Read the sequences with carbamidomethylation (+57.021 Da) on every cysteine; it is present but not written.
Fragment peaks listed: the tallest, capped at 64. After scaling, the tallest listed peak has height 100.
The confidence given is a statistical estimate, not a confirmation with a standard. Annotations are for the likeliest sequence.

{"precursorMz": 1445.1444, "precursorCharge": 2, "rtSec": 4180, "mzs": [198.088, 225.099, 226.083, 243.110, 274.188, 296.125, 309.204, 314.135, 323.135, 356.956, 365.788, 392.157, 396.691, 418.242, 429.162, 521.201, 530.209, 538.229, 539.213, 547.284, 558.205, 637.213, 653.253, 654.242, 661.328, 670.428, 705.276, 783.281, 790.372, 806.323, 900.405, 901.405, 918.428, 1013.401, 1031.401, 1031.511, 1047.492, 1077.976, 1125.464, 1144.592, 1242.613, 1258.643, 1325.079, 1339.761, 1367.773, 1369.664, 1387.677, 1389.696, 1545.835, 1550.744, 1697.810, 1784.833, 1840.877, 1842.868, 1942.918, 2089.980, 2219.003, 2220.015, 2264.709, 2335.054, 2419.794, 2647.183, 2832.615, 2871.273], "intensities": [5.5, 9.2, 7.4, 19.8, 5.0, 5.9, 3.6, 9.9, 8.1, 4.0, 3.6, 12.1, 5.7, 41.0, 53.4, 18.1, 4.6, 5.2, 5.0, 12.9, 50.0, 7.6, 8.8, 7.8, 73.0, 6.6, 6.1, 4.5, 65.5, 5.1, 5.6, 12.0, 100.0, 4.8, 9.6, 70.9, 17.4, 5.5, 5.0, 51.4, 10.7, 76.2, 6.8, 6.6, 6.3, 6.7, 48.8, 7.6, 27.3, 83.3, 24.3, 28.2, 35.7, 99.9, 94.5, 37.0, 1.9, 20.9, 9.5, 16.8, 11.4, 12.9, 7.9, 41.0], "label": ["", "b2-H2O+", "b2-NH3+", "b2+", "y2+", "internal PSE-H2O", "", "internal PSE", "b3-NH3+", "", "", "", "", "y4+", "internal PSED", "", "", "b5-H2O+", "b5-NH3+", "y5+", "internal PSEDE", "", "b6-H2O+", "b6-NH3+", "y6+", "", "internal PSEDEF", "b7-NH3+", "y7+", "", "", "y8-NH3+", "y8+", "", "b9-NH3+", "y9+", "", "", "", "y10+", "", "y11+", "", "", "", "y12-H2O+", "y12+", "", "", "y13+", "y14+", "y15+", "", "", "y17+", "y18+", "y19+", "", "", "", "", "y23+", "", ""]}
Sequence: QNPSEDEFTGSFYENLLQENEGSVR, high
Modified residues: none; Elemental formula: C123H181N33O48; Bond coverage: 17 of 24; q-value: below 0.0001; Neutral mass: 2888.274 Da

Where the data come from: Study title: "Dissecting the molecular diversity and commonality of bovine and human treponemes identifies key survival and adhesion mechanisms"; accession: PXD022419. Protease: trypsin. Instrument of acquisition: Q Exactive.